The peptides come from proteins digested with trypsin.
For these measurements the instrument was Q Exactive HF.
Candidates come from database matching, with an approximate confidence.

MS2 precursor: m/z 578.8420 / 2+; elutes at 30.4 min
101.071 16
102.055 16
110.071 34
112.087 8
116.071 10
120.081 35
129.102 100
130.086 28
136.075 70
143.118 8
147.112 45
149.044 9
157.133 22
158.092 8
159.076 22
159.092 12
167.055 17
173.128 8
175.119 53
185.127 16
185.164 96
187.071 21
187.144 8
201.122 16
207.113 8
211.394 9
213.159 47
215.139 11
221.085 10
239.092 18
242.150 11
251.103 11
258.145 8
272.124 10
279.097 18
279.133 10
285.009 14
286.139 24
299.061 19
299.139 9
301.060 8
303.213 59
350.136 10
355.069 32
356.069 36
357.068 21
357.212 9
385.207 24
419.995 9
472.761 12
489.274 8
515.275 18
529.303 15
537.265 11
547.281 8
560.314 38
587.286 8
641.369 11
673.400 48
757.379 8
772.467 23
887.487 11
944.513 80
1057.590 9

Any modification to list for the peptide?
None to report.

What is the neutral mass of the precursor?
Taking the proton mass 1.00728 off the m/z and then multiplying by 2 gives 1155.669 Da.

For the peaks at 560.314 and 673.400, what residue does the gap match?
Observed difference: 113.086. Matching residue: leucine or isoleucine (L/I). Residue mass: 113.084.

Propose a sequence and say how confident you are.
VLGDVIAADKR
How sure: strong
Could also be: none in contention

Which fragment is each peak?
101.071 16 unassigned
102.055 16 unassigned
110.071 34 unassigned
112.087 8 imm. R-NH3
116.071 10 unassigned
120.081 35 unassigned
129.102 100 unassigned
130.086 28 unassigned
136.075 70 unassigned
143.118 8 unassigned
147.112 45 unassigned
149.044 9 unassigned
157.133 22 unassigned
158.092 8 y1-NH3+
159.076 22 unassigned
159.092 12 unassigned
167.055 17 unassigned
173.128 8 unassigned
175.119 53 y1+
185.127 16 unassigned
185.164 96 a2+
187.071 21 unassigned
187.144 8 unassigned
201.122 16 unassigned
207.113 8 unassigned
211.394 9 unassigned
213.159 47 b2+
215.139 11 unassigned
221.085 10 unassigned
239.092 18 unassigned
242.150 11 unassigned
251.103 11 unassigned
258.145 8 unassigned
272.124 10 int(GDV)
279.097 18 unassigned
279.133 10 unassigned
285.009 14 unassigned
286.139 24 int(LGD)
299.061 19 unassigned
299.139 9 unassigned
301.060 8 unassigned
303.213 59 y2+
350.136 10 unassigned
355.069 32 unassigned
356.069 36 unassigned
357.068 21 unassigned
357.212 9 a4+
385.207 24 b4+
419.995 9 unassigned
472.761 12 y9++
489.274 8 y4+
515.275 18 unassigned
529.303 15 y10++
537.265 11 unassigned
547.281 8 unassigned
560.314 38 y5+
587.286 8 unassigned
641.369 11 unassigned
673.400 48 y6+
757.379 8 unassigned
772.467 23 y7+
887.487 11 y8+
944.513 80 y9+
1057.590 9 y10+

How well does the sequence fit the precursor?
The calculated m/z comes out at 578.8379, for an error of +7.1 ppm.

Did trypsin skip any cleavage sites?
Missed cleavages: 1; C-terminal to K10.

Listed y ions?
y1, y2, y4, y5, y6, y7, y8, y9 and y10.

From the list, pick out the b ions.
b2 and b4.